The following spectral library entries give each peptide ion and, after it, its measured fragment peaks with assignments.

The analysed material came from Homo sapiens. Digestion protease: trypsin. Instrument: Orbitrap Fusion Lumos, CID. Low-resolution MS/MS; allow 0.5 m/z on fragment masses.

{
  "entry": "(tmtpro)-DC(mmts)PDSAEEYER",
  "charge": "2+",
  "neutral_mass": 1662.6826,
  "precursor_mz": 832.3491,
  "peaks": [[419.49, 5], [420.29, 39, "b1"], [451.29, 11], [467.24, 12, "y3"], [522.32, 5], [569.25, 15, "b2"], [596.24, 21, "y4"], [661.42, 19], [703.20, 5], [725.35, 5, "y5"], [732.37, 17], [778.32, 6, "y6-H2O"], [780.15, 6], [781.30, 88, "b4"], [782.33, 12, "b4 isotope"], [783.48, 12], [788.38, 10], [792.49, 6], [795.55, 5], [796.46, 10, "y6"], [799.57, 11], [800.47, 8], [801.47, 5], [802.45, 9], [803.53, 5], [804.55, 5], [805.46, 6], [808.89, 5], [810.08, 7], [811.02, 6], [814.41, 50], [815.41, 7], [820.85, 7], [823.46, 33, "parent-H2O++"], [868.40, 8, "b5"], [883.36, 100, "y7"], [884.32, 23, "y7 isotope"], [939.34, 10, "b6"], [982.66, 5], [997.44, 5], [1068.37, 28, "b7"], [1069.40, 5, "b7 isotope"], [1088.57, 7], [1095.49, 26, "y9"], [1096.55, 8, "y9 isotope"], [1169.67, 7], [1170.88, 8], [1197.47, 29, "b8"], [1244.41, 69, "y10"], [1245.44, 18, "y10 isotope"], [1360.47, 10, "b9"], [1434.49, 5], [1485.56, 5], [1489.55, 21, "b10"], [1490.54, 8, "b10 isotope"], [1502.48, 21], [1503.51, 38], [1504.46, 23], [1505.49, 29], [1506.44, 6], [1507.54, 18], [1508.55, 46], [1509.58, 32], [1510.55, 8]]
}
P(correct): 0.99

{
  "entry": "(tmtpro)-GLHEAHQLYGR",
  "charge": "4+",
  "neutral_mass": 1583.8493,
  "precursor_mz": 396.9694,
  "peaks": [[136.07, 4, "Imm-Y"], [175.16, 10, "y1"], [232.16, 16, "y2"], [247.22, 4], [292.73, 7], [306.80, 23, "b3++"], [307.95, 10], [309.81, 54], [311.21, 4], [317.21, 15, "b6+++"], [318.83, 14, "y5++"], [322.99, 23], [350.63, 14], [358.71, 5], [359.90, 85, "b7+++"], [360.85, 5], [362.26, 6, "b1"], [364.44, 4], [365.28, 9], [371.02, 31, "y9+++ or b4++"], [378.20, 9], [379.22, 34], [380.21, 4], [382.78, 8], [385.29, 4], [386.13, 5], [387.07, 6], [388.13, 51], [389.87, 5], [391.14, 32], [392.74, 100, "parent-H2O++++"], [406.86, 7, "b5++"], [415.02, 4], [420.25, 8], [421.36, 4], [422.88, 11, "y7++"], [431.41, 5], [451.43, 3], [452.42, 4], [461.35, 45], [469.68, 4], [470.68, 14], [474.56, 6], [475.28, 82, "b2 or b6++"], [475.90, 26], [477.23, 7], [478.17, 11], [478.79, 7], [480.88, 3], [483.83, 4], [487.43, 23, "y8++"], [493.33, 4], [494.27, 4], [508.25, 26, "y4"], [509.16, 7, "y4 isotope"], [516.57, 4], [517.54, 4], [537.48, 5], [539.19, 24, "b7++"], [539.82, 9], [555.77, 6, "y9++"], [595.97, 5, "b8++"], [636.28, 6, "y5"], [812.44, 7, "b5"]]
}
P(correct): 0.99

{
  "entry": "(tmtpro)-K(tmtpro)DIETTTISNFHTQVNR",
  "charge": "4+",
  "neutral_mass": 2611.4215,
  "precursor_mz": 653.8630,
  "peaks": [[368.84, 34], [377.82, 22, "y6++"], [388.24, 14, "y3"], [420.95, 14], [426.92, 69, "b2++"], [442.45, 21], [451.42, 22, "y7++"], [454.65, 20], [460.81, 40], [483.34, 30, "b3++"], [498.45, 15], [516.30, 29, "y4"], [548.07, 32, "b4++"], [551.99, 20, "y9++"], [598.27, 19], [617.36, 62, "y5"], [618.37, 18, "y5 isotope"], [620.51, 29], [633.70, 16], [638.73, 17], [639.91, 32], [640.76, 14], [642.25, 13], [643.51, 16], [645.30, 100], [646.04, 43], [648.06, 16], [649.29, 16], [666.22, 20], [690.45, 69], [691.35, 19], [693.87, 14], [699.56, 96, "b7++"], [736.38, 14, "y6-H2O"], [737.19, 13], [742.64, 18], [747.12, 21, "b8-H2O++"], [754.37, 54, "y6"], [755.48, 29, "y6 isotope"], [756.31, 26], [790.65, 15, "b9-H2O++"], [799.64, 32, "b9++"], [807.78, 18], [808.52, 22], [812.36, 38], [813.51, 51, "b16+++"], [814.16, 43], [815.05, 24], [817.89, 25], [818.67, 60], [819.74, 73], [820.53, 31], [847.30, 15], [848.01, 20], [856.66, 63, "b10++"], [857.54, 20], [881.24, 29, "y15++"], [900.34, 26], [901.12, 46], [902.45, 17], [903.46, 14], [929.87, 29], [930.69, 34], [1102.50, 19, "y9"]]
}
P(correct): 0.99

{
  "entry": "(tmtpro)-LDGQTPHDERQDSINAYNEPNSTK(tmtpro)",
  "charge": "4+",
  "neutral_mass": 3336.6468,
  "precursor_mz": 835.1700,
  "peaks": [[425.69, 27, "y5++"], [426.62, 6], [451.32, 20, "y1"], [463.24, 10], [519.50, 10], [531.17, 8], [533.24, 10, "b2"], [538.08, 9], [547.29, 7, "y7++"], [552.38, 17, "y2"], [639.40, 8, "y3"], [662.29, 6], [694.53, 13], [736.45, 8, "y4-NH3"], [749.20, 22, "b17+++"], [753.46, 7, "y4"], [754.36, 9], [774.19, 7], [778.10, 12, "y11++"], [781.39, 8], [787.52, 44, "b18+++"], [788.21, 7], [791.50, 15, "b11++ or a5"], [793.22, 9], [800.67, 9], [802.88, 11], [813.25, 6], [814.58, 10], [817.69, 13], [819.33, 9, "b5"], [821.03, 21], [821.91, 11], [823.41, 18], [824.41, 22], [825.26, 17], [826.33, 26], [848.77, 10, "b12++"], [849.80, 8], [850.50, 59, "y5"], [851.47, 19, "y5 isotope"], [872.92, 6], [895.13, 6], [900.60, 12, "b21+++"], [904.63, 15], [920.81, 7], [929.85, 10], [949.06, 8, "b14++"], [951.48, 6], [978.56, 8], [1006.17, 9, "b15++"], [1041.76, 13, "b16++"], [1059.71, 17], [1082.53, 7], [1118.29, 7], [1123.25, 51, "b17++"], [1123.96, 9], [1180.05, 9, "b18++"], [1180.68, 12], [1182.38, 8], [1236.67, 6], [1244.83, 100, "b19++"], [1245.69, 57], [1509.75, 13], [1513.58, 6]]
}
P(correct): 0.99

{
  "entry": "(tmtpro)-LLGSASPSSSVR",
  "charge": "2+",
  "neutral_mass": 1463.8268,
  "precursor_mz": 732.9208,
  "peaks": [[305.26, 14], [389.30, 4], [390.36, 20, "a1"], [418.36, 67, "b1"], [503.33, 5, "a2"], [531.39, 38, "b2"], [548.38, 12], [549.37, 5], [572.16, 4], [588.54, 9, "b3"], [632.28, 16, "y6"], [651.06, 5], [657.17, 4], [675.40, 8, "b4"], [709.02, 7], [711.58, 36], [715.35, 5], [716.49, 4], [717.87, 12], [719.19, 15], [720.24, 5], [723.97, 43, "parent-H2O++"], [724.81, 7], [727.22, 4], [746.50, 11, "b5"], [775.28, 9], [790.36, 9, "y8"], [793.00, 5], [815.35, 7], [824.85, 20], [833.49, 29, "b6"], [877.37, 23, "y9"], [934.44, 71, "y10"], [935.47, 19, "y10 isotope"], [977.84, 5], [986.77, 6], [988.98, 4], [1011.95, 3], [1017.79, 10], [1018.67, 6], [1021.21, 5], [1047.50, 100, "y11"], [1048.56, 32, "y11 isotope"], [1104.58, 4, "b9"], [1160.52, 14], [1161.66, 4], [1173.56, 6, "b10-H2O"], [1191.77, 6, "b10"], [1233.65, 5], [1235.59, 16], [1272.58, 3], [1286.75, 4], [1290.60, 8, "b11"], [1291.54, 4, "b11 isotope"], [1303.63, 8], [1304.68, 69], [1305.66, 31], [1306.59, 6], [1308.71, 68], [1309.68, 24], [1310.71, 75], [1311.67, 12], [1312.46, 3], [1336.68, 3]]
}
P(correct): 0.99

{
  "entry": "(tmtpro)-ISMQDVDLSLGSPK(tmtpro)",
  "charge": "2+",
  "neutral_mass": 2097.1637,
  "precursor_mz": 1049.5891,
  "peaks": [[390.41, 6, "a1"], [418.31, 23, "b1"], [451.28, 11, "y1"], [505.27, 6, "b2"], [548.33, 100, "y2"], [549.21, 9, "y2 isotope"], [635.36, 13, "y3"], [636.29, 13, "b3"], [692.39, 44, "y4"], [693.46, 8, "y4 isotope"], [764.36, 14, "b4"], [805.48, 27, "y5"], [806.57, 8, "y5 isotope"], [879.37, 62, "b5"], [880.37, 10, "b5 isotope"], [892.55, 40, "y6"], [893.48, 7, "y6 isotope"], [934.68, 7], [978.45, 25, "b6"], [979.57, 13, "b6 isotope"], [1005.58, 56, "y7"], [1006.56, 16, "y7 isotope"], [1031.58, 14], [1032.65, 6], [1040.61, 56, "parent-H2O++"], [1093.51, 71, "b7"], [1094.47, 20, "b7 isotope"], [1120.62, 28, "y8"], [1205.70, 6], [1206.62, 38, "b8"], [1207.53, 14, "b8 isotope"], [1219.67, 30, "y9"], [1220.69, 12, "y9 isotope"], [1275.59, 11, "b9-H2O"], [1276.74, 6], [1293.61, 34, "b9"], [1294.64, 6, "b9 isotope"], [1334.66, 14, "y10"], [1335.62, 5, "y10 isotope"], [1388.71, 43, "b10-H2O"], [1389.72, 14], [1406.66, 19, "b10"], [1407.58, 6, "b10 isotope"], [1445.77, 6], [1462.84, 8, "y11"], [1463.73, 25, "b11"], [1464.85, 11, "b11 isotope"], [1522.70, 5, "a12"], [1532.71, 27, "b12-H2O"], [1533.58, 11, "b12-H2O isotope"], [1550.71, 66, "b12"], [1551.66, 18, "b12 isotope"], [1680.81, 33, "y13"], [1681.89, 12, "y13 isotope"], [1866.93, 5], [1926.13, 7], [1936.93, 7], [1937.88, 19], [1938.92, 10], [1939.89, 9], [1941.94, 9], [1942.96, 20], [1944.02, 16], [1944.87, 10]]
}
P(correct): 0.99